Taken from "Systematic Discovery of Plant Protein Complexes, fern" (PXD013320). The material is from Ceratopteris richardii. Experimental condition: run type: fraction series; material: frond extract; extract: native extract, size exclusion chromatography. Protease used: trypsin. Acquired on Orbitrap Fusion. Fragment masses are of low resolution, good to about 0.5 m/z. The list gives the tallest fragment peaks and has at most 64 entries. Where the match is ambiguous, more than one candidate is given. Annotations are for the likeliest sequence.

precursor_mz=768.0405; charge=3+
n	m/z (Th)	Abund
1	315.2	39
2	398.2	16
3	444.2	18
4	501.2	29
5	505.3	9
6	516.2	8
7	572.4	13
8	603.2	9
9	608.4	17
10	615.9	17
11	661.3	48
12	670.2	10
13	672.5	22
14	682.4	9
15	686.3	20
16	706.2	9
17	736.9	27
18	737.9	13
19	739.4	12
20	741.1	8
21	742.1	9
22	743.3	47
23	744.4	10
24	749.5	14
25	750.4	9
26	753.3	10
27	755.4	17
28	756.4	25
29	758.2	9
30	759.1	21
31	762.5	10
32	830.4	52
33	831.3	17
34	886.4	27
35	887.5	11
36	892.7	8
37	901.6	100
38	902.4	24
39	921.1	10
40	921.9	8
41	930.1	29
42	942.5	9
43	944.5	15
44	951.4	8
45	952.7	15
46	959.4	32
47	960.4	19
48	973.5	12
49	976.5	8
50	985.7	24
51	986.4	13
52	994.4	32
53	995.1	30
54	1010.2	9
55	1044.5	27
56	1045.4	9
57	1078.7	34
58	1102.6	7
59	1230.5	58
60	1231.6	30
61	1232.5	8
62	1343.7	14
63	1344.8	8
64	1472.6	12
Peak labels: 315.2 = y3 | 444.2 = y4 | 501.2 = y5 | 572.4 = y6 | 686.3 = y7 | 743.3 = y8 | 830.4 = y9 | 959.4 = y10 | 1010.2 = y20^2+ | 398.2 = b4 | 608.4 = b6 | 755.4 = b7 | 886.4 = b8 | 973.5 = b9 | 1044.5 = b10 | 1230.5 = b12 | 615.9 = b12^2+ | 1343.7 = b13 | 672.5 = b13^2+ | 1472.6 = b14 | 736.9 = b14^2+ | 901.6 = b18^2+ | 930.1 = b19^2+ | 994.4 = b20^2+ | 1078.7 = b22^2+ | 892.7 = b18-H2O^2+ | 921.1 = b19-H2O^2+ | 985.7 = b20-H2O^2+ | 744.4 = y8 M+1 | 831.3 = y9 M+1 | 887.5 = b8 M+1 | 960.4 = y10 M+1 | 1045.4 = b10 M+1 | 1231.6 = b12 M+1 | 1344.8 = b13 M+1
First choice: LGINPIM[Oxidation]MSAGELESGNAGEPAK
Assignment confidence: tentative, 55%
Runners-up: LGINPIMM[Oxidation]SAGELESGNAGEPAK [tentative, 45%]
Localization is not certain.